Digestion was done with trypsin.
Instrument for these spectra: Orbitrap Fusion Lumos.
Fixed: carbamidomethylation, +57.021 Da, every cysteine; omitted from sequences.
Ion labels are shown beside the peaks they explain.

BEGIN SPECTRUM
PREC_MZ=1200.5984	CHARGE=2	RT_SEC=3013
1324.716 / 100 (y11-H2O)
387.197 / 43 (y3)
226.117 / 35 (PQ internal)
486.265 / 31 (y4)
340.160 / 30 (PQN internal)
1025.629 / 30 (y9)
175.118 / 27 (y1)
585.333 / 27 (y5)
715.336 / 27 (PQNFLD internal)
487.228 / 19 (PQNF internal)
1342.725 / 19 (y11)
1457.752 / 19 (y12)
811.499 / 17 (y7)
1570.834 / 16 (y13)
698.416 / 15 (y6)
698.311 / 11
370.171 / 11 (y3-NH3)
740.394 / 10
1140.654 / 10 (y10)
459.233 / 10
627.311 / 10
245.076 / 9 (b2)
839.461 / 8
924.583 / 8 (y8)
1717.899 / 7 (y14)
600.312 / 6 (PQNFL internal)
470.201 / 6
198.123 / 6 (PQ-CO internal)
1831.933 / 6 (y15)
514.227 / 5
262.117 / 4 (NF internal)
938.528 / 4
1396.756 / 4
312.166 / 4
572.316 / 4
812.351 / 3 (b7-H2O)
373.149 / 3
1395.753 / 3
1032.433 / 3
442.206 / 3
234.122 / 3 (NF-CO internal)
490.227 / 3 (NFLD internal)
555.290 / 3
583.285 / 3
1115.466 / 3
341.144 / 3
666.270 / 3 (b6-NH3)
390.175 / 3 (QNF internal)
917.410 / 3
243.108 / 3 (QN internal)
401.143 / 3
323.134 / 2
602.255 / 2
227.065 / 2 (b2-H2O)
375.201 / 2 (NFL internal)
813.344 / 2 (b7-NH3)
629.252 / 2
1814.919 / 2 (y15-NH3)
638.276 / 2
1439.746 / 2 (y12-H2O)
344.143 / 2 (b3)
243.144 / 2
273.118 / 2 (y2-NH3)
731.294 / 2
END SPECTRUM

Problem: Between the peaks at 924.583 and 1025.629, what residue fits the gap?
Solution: The two peaks differ by 101.046; this matches threonine (T), residue mass 101.048.

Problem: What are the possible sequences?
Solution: EDVPQNFLDW(ox)DTILIVVPDR - fairly high, 90%

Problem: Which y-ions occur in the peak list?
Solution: y1, y3, y4, y5, y6, y7, y8, y9, y10, y11, y12, y13, y14 and y15.

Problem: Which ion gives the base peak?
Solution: You are looking at y11-H2O at m/z 1324.716, which corresponds to the last 11 residues (WDTILIVVPDR), charge 1+ after loss of water.

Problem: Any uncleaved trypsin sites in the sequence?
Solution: Zero missed sites.

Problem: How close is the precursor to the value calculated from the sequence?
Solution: m/z calculated: 1200.6077. Resulting error: -7.8 ppm.